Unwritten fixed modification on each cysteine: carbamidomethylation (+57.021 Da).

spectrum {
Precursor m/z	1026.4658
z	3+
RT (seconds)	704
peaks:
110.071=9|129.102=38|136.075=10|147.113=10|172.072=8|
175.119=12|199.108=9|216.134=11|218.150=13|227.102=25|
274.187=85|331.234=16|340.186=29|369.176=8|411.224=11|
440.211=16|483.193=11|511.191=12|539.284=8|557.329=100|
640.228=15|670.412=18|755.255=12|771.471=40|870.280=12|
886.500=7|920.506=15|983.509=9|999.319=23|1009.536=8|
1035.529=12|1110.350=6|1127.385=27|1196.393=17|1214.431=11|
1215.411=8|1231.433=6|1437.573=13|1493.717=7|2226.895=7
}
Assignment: NGDSHEDDEQSKLEGSGSGLDSYLPELAK
Certainty: 60%
Competing matches: NGDSHEDDEQSKLEGSGSGIDSYLPELAK [35%]
Observed mass: 3076.376 Da
Identified fragments (best match):
imm(H): 110.071
y(1)-H2O: 129.102
imm(Y): 136.075
y(1): 147.113
b(2): 172.072
int(PE-CO): 199.108
int(SK): 216.134
y(2): 218.150
int(PE): 227.102
y(3): 331.234
int(LPE): 340.186
int(PELA): 411.224
a(5): 483.193
b(5): 511.191
y(5): 557.329
b(6): 640.228
y(6): 670.412
b(7): 755.255
b(8): 870.280
y(8): 920.506
b(9): 999.319
y(9): 1035.529
b(10)-NH3: 1110.350
b(10): 1127.385
b(11)-H2O: 1196.393
b(11): 1214.431
b(13)-H2O: 1437.573
b(22)-H2O: 2226.895

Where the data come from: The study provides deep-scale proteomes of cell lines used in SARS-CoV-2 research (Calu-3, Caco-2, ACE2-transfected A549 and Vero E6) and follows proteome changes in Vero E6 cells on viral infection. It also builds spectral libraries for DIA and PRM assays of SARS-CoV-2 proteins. Proteins were digested with trypsin. Recorded on Orbitrap Fusion Lumos.